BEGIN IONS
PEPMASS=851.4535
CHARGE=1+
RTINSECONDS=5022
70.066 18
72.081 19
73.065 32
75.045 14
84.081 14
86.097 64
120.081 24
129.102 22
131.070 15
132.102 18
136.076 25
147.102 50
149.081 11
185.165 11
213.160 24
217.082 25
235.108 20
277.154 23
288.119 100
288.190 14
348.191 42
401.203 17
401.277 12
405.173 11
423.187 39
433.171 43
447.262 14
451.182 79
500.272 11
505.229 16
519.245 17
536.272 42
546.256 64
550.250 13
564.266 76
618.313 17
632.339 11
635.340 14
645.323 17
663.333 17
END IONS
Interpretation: SEAYLVGL
ID confidence: 0.90
Elemental formula: C39H62N8O13; Monoisotopic mass: 850.4436 Da; Intensity explained: 72%
Labelled peaks: immonium V 72.081, immonium L/I 86.097, y1 132.102, immonium Y 136.076, internal-LV-CO 185.165, internal-LV 213.160, b2 217.082, internal-AY 235.108, internal-YL 277.154, b3 288.119, y3 288.190, internal-AYL 348.191, y4 401.277, a4 423.187, b4-H2O 433.171, internal-AYLV 447.262, b4 451.182, a5 536.272, b5-H2O 546.256, b5 564.266, a6 635.340, b6-H2O 645.323, b6 663.333

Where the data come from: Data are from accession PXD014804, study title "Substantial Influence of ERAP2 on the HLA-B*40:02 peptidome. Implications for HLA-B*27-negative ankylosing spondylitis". The sample under study is from Homo sapiens. Recorded for this sample: strain: HMy2.C1R transfected with HLA-B*40:02; material: B lymphoblastoid cells; extract: HLA class I-bound peptides (W6/32 immunoaffinity, acid elution). Enzyme field: none; sample not digested. MS2 spectra: HCD, acquired on Q Exactive.